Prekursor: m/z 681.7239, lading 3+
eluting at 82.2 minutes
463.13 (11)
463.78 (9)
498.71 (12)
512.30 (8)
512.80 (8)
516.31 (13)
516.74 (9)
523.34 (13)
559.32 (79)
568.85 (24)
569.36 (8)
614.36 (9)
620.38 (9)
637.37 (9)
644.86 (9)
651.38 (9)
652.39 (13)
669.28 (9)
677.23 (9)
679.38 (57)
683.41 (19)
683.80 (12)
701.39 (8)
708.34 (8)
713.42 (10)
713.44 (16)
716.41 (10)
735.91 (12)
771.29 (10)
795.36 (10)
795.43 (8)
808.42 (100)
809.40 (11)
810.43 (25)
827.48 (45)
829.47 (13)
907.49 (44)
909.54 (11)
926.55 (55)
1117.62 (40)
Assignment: FKPQLVNVPIVEYIEVR - near certain
PTMs: none
Formula: C97H155N23O25
Precursor mass error: -3.2 ppm
Bond coverage: 8 of 16
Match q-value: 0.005
Observed mass: 2042.150 Da
Residues whose order the peaks leave open: F1-V6, I14-R17
Labelled peaks: 516.31 y4 | 679.38 y5 +Y | 808.42 y6 +E | 907.49 y7 +V | 1117.62 y9 +PI | 559.32 y9(2+) | 713.44 b6 | 827.48 b7 +N | 926.55 b8 +V | 463.78 b8(2+) | 512.30 b9(2+) +P | 568.85 b10(2+) +I | 651.38 internal PQLVNV | 512.80 b9(2+) M+1

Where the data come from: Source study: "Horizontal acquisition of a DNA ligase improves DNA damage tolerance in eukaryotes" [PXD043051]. In terms of species, the sample is from Adineta vaga. Proteins were digested with trypsin. Spectra from timsTOF Pro.